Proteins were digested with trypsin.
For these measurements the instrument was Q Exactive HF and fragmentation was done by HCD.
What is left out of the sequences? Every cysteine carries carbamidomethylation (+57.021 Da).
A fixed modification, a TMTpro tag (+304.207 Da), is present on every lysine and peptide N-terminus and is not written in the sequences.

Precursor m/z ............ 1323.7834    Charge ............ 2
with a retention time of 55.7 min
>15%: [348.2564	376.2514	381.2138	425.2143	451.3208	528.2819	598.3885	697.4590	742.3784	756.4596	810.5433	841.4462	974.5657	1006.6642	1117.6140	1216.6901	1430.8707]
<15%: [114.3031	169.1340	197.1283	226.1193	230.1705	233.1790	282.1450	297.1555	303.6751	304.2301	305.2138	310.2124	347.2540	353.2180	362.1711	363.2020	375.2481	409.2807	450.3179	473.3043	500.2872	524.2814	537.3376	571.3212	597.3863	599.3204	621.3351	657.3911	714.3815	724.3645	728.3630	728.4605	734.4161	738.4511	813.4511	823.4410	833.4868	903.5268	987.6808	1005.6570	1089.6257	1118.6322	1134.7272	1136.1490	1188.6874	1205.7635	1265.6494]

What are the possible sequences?
APPSVFAE[Methyl]VPQAQPVLVFK, highly likely

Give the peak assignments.
y1 +K (451.3208) | y2 +F (598.3885) | y3 +V (697.4590) | y4 +L (810.5433) | y6 +PV (1006.6642) | y7 +Q (1134.7272) | y8 +A (1205.7635) | y10 +PQ (1430.8707) | y18^2 (1136.1490) | b1 +A (376.2514) | b2 +P (473.3043) | b4 +PS (657.3911) | b5 +V (756.4596) | b6 +F (903.5268) | b7 +A (974.5657) | b8 +E[Methyl] (1117.6140) | b9 +V (1216.6901) | b5-H2O (738.4511) | a1 (348.2564) | a5 (728.4605) | a8 (1089.6257) | internal VP-CO (169.1340) | internal VP (197.1283) | internal PQ (226.1193) | internal PPS (282.1450) | internal PQA (297.1555) | internal PVL (310.2124) | internal FAE[Methyl] (362.1711) | internal PPSV (381.2138) | internal PVLV (409.2807) | internal PQAQ (425.2143) | internal PPSVF (528.2819) | internal PPSVFA (599.3204) | internal PQAQPV (621.3351) | tag ion (305.2138)

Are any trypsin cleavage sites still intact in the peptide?
There are none.